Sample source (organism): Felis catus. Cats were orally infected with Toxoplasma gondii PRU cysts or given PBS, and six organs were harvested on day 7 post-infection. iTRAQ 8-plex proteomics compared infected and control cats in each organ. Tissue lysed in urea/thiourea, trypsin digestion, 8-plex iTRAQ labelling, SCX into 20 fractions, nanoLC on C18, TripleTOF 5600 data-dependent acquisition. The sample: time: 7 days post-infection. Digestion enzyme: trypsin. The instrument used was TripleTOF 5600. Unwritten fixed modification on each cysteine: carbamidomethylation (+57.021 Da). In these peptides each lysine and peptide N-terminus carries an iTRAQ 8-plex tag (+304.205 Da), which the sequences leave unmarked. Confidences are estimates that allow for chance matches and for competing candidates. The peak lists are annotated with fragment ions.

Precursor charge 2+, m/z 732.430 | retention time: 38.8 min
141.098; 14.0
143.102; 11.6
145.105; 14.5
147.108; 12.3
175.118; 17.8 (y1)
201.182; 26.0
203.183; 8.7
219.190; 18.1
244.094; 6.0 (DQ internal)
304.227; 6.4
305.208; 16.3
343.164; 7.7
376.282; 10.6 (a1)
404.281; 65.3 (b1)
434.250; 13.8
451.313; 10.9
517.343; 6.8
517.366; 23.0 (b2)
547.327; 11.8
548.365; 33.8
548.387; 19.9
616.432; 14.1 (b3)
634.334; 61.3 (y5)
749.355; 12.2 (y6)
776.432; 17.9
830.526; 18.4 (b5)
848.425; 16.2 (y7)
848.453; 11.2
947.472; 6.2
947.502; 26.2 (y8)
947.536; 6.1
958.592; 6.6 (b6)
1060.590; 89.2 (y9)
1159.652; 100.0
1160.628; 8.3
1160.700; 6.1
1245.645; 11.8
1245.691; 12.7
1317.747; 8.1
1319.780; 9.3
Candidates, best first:
1. VLVVDQLSMR (prob. 0.99)
Modifications: only the fixed ones | Theoretical neutral mass: 1462.8484 Da | Share of listed intensity explained: 46% | Protein match: Syntaxin binding protein 1 (STXBP1, A0ABI8ALC4) | Taxon: Felis catus | Measured neutral mass: 1462.845 Da | Residues the ladder does not order: L7-M9